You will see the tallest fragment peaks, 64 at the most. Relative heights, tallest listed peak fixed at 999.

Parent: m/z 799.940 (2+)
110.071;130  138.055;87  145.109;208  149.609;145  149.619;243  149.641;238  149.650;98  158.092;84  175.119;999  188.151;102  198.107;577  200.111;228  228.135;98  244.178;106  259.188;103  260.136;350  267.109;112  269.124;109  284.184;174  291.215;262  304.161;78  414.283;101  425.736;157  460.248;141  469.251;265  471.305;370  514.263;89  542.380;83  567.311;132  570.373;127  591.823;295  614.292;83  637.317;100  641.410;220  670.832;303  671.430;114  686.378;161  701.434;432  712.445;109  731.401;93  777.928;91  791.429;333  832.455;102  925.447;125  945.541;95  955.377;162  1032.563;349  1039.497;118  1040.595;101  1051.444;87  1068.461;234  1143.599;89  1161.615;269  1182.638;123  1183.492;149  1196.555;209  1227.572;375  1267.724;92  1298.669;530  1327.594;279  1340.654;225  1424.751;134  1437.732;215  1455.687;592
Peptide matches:
#1 (+144.10)-RHESLTSLNLER, 99%
Modifications: an iTRAQ 4-plex tag on the N-terminus
Chemical formula: C64[13C]3H115N22[15N]O22
Backbone bonds with an ion: 9 of 11
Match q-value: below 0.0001
Neutral mass: 1597.865 Da
Assignments:
110.071;130[imm. H]  138.055;87[none]  145.109;208[whole tag]  149.609;145[none]  149.619;243[none]  149.641;238[none]  149.650;98[none]  158.092;84[y1-NH3]  175.119;999[y1]  188.151;102[none]  198.107;577[none]  200.111;228[none]  228.135;98[none]  244.178;106[none]  259.188;103[none]  260.136;350[none]  267.109;112[none]  269.124;109[none]  284.184;174[none]  291.215;262[none]  304.161;78[y2]  414.283;101[none]  425.736;157[b6-H2O++]  460.248;141[none]  469.251;265[b7-H2O++]  471.305;370[none]  514.263;89[y4-NH3]  542.380;83[none]  567.311;132[b3]  570.373;127[none]  591.823;295[b9++]  614.292;83[none]  637.317;100[b4-NH3]  641.410;220[none]  670.832;303[none]  671.430;114[none]  686.378;161[none]  701.434;432[none]  712.445;109[none]  731.401;93[y6]  777.928;91[none]  791.429;333[prec-NH3++]  832.455;102[y7]  925.447;125[none]  945.541;95[y8]  955.377;162[none]  1032.563;349[y9]  1039.497;118[none]  1040.595;101[none]  1051.444;87[none]  1068.461;234[none]  1143.599;89[y10-H2O]  1161.615;269[y10]  1182.638;123[b9]  1183.492;149[none]  1196.555;209[none]  1227.572;375[none]  1267.724;92[none]  1298.669;530[y11]  1327.594;279[none]  1340.654;225[none]  1424.751;134[b11]  1437.732;215[none]  1455.687;592[none]

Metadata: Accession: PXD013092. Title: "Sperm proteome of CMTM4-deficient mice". Species sampled: Mus musculus. Experimental condition: material: sperm; itraq mix: Cmtm4 knockout and wild type. Digestion protease: trypsin. Recorded on Q Exactive.